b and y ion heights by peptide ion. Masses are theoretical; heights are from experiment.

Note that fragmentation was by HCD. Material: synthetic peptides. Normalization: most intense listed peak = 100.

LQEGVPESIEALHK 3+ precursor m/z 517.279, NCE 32
- 147.113;4.3 [y1]
- 242.150;24.6 [b2]
- 284.172;16.5 [y2]
- 299.171;0.5 [y5++]
- 355.713;2.9 [y6++]
- 371.193;3.2 [b3]
- 397.256;5.5 [y3]
- 399.229;6.8 [y7++]
- 428.214;3.9 [b4]
- 463.751;0.7 [y8++]
- 468.293;10.9 [y4]
- 512.277;100.0 [y9++]
- 527.282;14.4 [b5]
- 561.811;2.3 [y10++]
- 590.322;1.3 [y11++]
- 597.336;29.6 [y5]
- 624.335;1.5 [b6]
- 654.843;1.6 [y12++]
- 710.420;9.3 [y6]
- 753.378;2.2 [b7]
- 797.452;33.5 [y7]
- 840.410;2.5 [b8]
- 926.494;11.4 [y8]
- 1023.547;46.0 [y9]
- 1179.637;1.0 [y11]

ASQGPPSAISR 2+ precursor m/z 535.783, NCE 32
- 159.076;5.8 [b2]
- 175.119;2.9 [y1]
- 262.151;11.2 [y2]
- 287.135;2.1 [b3]
- 315.682;3.9 [y6++]
- 344.156;11.8 [b4]
- 364.208;53.4 [y7++]
- 375.235;5.4 [y3]
- 392.719;1.8 [y8++]
- 441.209;0.6 [b5]
- 446.272;6.9 [y4]
- 456.749;3.4 [y9++]
- 500.265;1.3 [y10++]
- 533.304;9.8 [y5]
- 538.262;0.2 [b6]
- 625.294;0.3 [b7]
- 630.357;30.0 [y6]
- 696.331;0.2 [b8]
- 727.410;68.0 [y7]
- 784.431;100.0 [y8]
- 809.415;0.4 [b9]
- 912.490;5.7 [y9]
- 999.522;0.5 [y10]

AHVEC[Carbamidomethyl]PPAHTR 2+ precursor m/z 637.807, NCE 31
- 175.119;3.7 [y1]
- 209.103;100.0 [b2]
- 308.172;38.9 [b3]
- 437.214;8.2 [b4]
- 597.245;14.9 [b5]
- 602.288;25.4 [y10++]
- 678.368;52.7 [y6]
- 838.399;30.4 [y7]
- 967.441;72.8 [y8]
- 1066.510;73.8 [y9]

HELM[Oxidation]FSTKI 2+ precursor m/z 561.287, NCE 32
- 132.102;7.6 [y1]
- 260.197;55.6 [y2]
- 264.118;9.5 [b4++]
- 267.109;100.0 [b2]
- 361.245;13.6 [y3]
- 380.193;30.8 [b3]
- 381.168;4.5 [b6++]
- 448.277;9.5 [y4]
- 495.739;5.2 [b8++]
- 527.228;50.6 [b4]
- 595.345;10.2 [y5]
- 674.297;47.6 [b5]
- 742.380;11.0 [y6]
- 761.329;26.3 [b6]
- 855.464;29.4 [y7]
- 862.376;32.6 [b7]
- 984.507;23.1 [y8]
- 990.471;5.3 [b8]

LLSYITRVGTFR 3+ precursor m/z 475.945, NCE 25
- 175.119;2.5 [y1]
- 227.175;8.5 [b2]
- 314.207;1.1 [b3]
- 322.187;0.9 [y2]
- 418.741;1.7 [y7++]
- 475.283;5.2 [y8++]
- 477.271;0.4 [b4]
- 480.257;0.8 [y4]
- 556.814;6.8 [y9++]
- 579.325;0.3 [y5]
- 600.330;100.0 [y10++]
- 656.872;17.5 [y11++]

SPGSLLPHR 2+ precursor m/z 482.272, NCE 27
- 175.119;24.2 [y1]
- 185.092;23.6 [b2]
- 242.114;16.2 [b3]
- 312.178;1.5 [y2]
- 329.146;12.7 [b4]
- 390.230;20.2 [y7++]
- 395.216;12.2 [b8++]
- 409.231;100.0 [y3]
- 438.756;90.9 [y8++]
- 442.230;14.1 [b5]
- 522.315;45.1 [y4]
- 555.314;12.5 [b6]
- 635.399;33.1 [y5]
- 722.431;23.0 [y6]
- 779.452;81.3 [y7]
- 789.425;2.1 [b8]

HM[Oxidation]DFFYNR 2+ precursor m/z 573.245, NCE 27
- 175.119;14.1 [y1]
- 285.102;46.0 [b2]
- 289.162;5.5 [y2]
- 400.129;13.9 [b3]
- 452.225;11.4 [y3]
- 504.716;10.5 [y7++]
- 547.197;7.1 [b4]
- 599.294;18.2 [y4]
- 694.265;9.4 [b5]
- 746.362;37.6 [y5]
- 857.329;4.7 [b6]
- 861.389;100.0 [y6]
- 971.372;3.3 [b7]
- 1008.424;58.0 [y7]

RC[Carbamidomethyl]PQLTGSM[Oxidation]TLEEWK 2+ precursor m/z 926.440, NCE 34
- 147.113;48.6 [y1]
- 317.139;27.1 [b2]
- 333.192;100.0 [y2]
- 462.235;19.0 [y3]
- 542.250;13.5 [b4]
- 591.277;13.7 [y4]
- 655.334;22.9 [b5]
- 704.361;7.1 [y5]
- 756.382;19.9 [b6]
- 805.409;5.1 [y6]
- 813.404;17.2 [b7]
- 900.436;18.2 [b8]
- 1047.471;10.0 [b9]
- 1148.519;13.3 [b10]
- 1261.603;8.2 [b11]
- 1310.630;6.6 [y11]
- 1390.645;14.4 [b12]
- 1519.688;18.3 [b13]

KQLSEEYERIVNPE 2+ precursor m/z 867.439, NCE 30
- 148.060;1.7 [y1]
- 245.113;100.0 [y2]
- 257.161;12.6 [b2]
- 359.156;24.8 [y3]
- 370.245;16.4 [b3]
- 457.277;3.4 [b4]
- 458.225;1.0 [y4]
- 582.288;11.3 [b9++]
- 586.320;5.1 [b5]
- 638.830;10.4 [b10++]
- 688.364;17.6 [b11++]
- 715.362;4.5 [b6]
- 727.410;9.0 [y6]
- 745.386;64.0 [b12++]
- 793.912;7.7 [b13++]
- 803.391;4.2 [y13++]
- 856.452;7.3 [y7]
- 878.425;2.8 [b7]
- 1007.468;2.8 [b8]
- 1019.516;12.9 [y8]
- 1148.558;14.5 [y9]
- 1163.569;3.3 [b9]
- 1276.653;2.8 [b10]
- 1277.601;10.9 [y10]
- 1364.633;24.6 [y11]
- 1375.722;11.2 [b11]
- 1477.717;15.8 [y12]
- 1489.765;7.5 [b12]
- 1605.776;1.9 [y13]

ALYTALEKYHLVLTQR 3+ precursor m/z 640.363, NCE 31
- 175.119;17.0 [y1]
- 185.128;46.3 [b2]
- 303.178;7.6 [y2]
- 348.192;12.2 [b3]
- 404.225;14.2 [y3]
- 433.764;8.0 [y7++]
- 449.239;8.4 [b4]
- 515.296;8.3 [y8++]
- 517.309;30.7 [y4]
- 595.814;6.5 [b10++]
- 616.378;38.7 [y5]
- 643.864;25.3 [y10++]
- 652.356;4.7 [b11++]
- 700.406;44.4 [y11++]
- 701.890;3.0 [b12++]
- 729.462;26.9 [y6]
- 735.925;73.1 [y12++]
- 762.403;5.8 [b7]
- 786.449;98.1 [y13++]
- 866.521;24.9 [y7]
- 867.981;100.0 [y14++]
- 924.523;6.1 [y15++]
- 1029.584;17.5 [y8]
- 1053.562;6.9 [b9]
- 1157.679;4.4 [y9]
- 1286.722;4.2 [y10]

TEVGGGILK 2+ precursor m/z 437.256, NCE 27
- 147.113;4.2 [y1]
- 231.098;71.6 [b2]
- 260.197;9.8 [y2]
- 322.211;1.6 [y7++]
- 330.166;2.7 [b3]
- 373.281;1.2 [y3]
- 430.302;1.3 [y4]
- 487.324;5.6 [y5]
- 544.345;49.9 [y6]
- 643.414;100.0 [y7]
- 772.456;8.1 [y8]

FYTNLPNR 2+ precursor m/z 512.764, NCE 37
- 175.119;17.8 [y1]
- 289.162;3.9 [y2]
- 311.139;9.6 [b2]
- 386.215;59.6 [y3]
- 412.187;1.7 [b3]
- 499.299;21.1 [y4]
- 613.342;32.0 [y5]
- 639.314;0.5 [b5]
- 714.389;100.0 [y6]
- 877.453;18.3 [y7]

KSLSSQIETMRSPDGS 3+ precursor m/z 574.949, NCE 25
- 106.050;17.4 [y1]
- 163.071;14.6 [y2]
- 216.134;2.5 [b2]
- 316.174;12.0 [b6++]
- 372.716;7.8 [b7++]
- 375.151;6.2 [y4]
- 416.250;3.2 [b4]
- 425.690;10.8 [y8++]
- 437.237;12.7 [b8++]
- 462.183;10.8 [y5]
- 487.761;9.1 [b9++]
- 546.753;7.1 [y10++]
- 618.284;15.0 [y6]
- 631.332;100.0 [b11++]
- 631.341;100.0 [b6]
- 674.848;20.7 [b12++]
- 723.375;3.7 [b13++]
- 744.425;37.4 [b7]
- 749.325;24.7 [y7]
- 780.888;41.5 [b14++]
- 809.399;35.5 [b15++]
- 850.372;63.2 [y8]
- 873.468;14.9 [b8]
- 974.515;5.9 [b9]
- 979.415;30.3 [y9]